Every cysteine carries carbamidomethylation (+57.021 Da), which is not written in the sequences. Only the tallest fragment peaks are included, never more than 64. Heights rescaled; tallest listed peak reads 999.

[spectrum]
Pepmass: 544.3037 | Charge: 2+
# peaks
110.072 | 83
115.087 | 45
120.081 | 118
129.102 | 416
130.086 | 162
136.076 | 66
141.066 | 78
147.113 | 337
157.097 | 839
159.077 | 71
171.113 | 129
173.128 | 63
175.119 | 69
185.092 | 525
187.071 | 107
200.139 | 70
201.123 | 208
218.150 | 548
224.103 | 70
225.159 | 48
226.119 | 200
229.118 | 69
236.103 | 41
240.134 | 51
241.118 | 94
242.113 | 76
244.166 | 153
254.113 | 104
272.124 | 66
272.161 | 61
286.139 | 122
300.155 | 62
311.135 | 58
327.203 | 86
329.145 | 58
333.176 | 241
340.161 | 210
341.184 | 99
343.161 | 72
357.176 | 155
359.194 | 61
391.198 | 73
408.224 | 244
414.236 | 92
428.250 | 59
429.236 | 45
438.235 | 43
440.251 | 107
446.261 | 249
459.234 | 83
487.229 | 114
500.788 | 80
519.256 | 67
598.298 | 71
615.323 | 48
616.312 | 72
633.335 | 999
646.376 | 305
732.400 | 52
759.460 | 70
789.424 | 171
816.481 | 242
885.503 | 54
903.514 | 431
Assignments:
  129.102 y(1)-H2O
  130.086 y(1)-NH3
  147.113 y(1)
  157.097 a(2)
  159.077 internal-DA-CO
  171.113 internal-GL
  185.092 b(2)
  187.071 internal-DA
  200.139 y(2)-H2O
  201.123 y(2)-NH3
  218.150 y(2)
  224.103 internal-PSG-H2O
  229.118 internal-LD
  242.113 internal-PSG
  254.113 b(3)-H2O
  272.124 b(3)
  272.161 internal-GLT
  300.155 internal-LDA
  311.135 b(4)-H2O
  329.145 b(4)
  333.176 y(3)
  359.194 internal-SGLT
  428.250 y(4)-H2O
  429.236 y(4)-NH3
  446.261 y(4)
  500.788 y(10)(2+)
  646.376 y(6)
  759.460 y(7)
  816.481 y(8)
  885.503 y(9)-H2O
  903.514 y(9)
Hits:
1. SPSGLTVLDAK | 99%
Neutral mass: 1086.593 Da; Stretches of unproven order: T6-V7

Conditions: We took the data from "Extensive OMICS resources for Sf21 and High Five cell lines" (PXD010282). The study covers Spodoptera frugiperda and Trichoplusia ni. Recorded for this sample: strain: Sf21; material: cells; extract: tryptic peptides, high pH reversed-phase prefractionated; method: MaxQuant Andromeda peak list, HCD FTMS. Proteins were digested with trypsin. Fragment m/z values are singly charged equivalents where a charge could be assigned, and as recorded otherwise.